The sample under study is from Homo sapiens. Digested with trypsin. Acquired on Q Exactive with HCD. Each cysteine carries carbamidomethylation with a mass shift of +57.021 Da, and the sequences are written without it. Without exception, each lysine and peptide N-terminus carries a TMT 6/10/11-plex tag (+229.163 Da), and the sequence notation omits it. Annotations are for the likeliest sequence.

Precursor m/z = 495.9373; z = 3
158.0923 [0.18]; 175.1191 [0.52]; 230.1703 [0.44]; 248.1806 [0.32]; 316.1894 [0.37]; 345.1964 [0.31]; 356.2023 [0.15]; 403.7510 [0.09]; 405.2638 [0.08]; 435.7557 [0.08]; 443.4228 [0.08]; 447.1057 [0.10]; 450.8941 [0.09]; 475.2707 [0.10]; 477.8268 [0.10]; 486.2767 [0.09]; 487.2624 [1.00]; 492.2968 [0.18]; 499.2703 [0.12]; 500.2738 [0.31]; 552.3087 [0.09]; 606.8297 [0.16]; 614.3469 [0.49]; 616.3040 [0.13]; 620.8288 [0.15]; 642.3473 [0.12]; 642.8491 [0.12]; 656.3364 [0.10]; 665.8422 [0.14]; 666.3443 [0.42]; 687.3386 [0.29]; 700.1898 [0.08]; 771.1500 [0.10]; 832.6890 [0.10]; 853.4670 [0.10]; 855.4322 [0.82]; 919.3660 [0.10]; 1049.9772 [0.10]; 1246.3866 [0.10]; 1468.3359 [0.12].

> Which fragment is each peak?
175.1191 is y1; 487.2624 is y5; 616.3040 is y6; 687.3386 is y7; 855.4322 is y9; 475.2707 is b3; 316.1894 is b4++; 435.7557 is b7++; 500.2738 is b8++; 620.8288 is b11++; 158.0923 is y1-NH3; 614.3469 is b4-NH3; 356.2023 is b5-NH3++; 853.4670 is b7-NH3; 230.1703 is cleaved tag

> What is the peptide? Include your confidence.
SASRPAAEPSGAR [high]

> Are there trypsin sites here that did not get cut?
None were missed.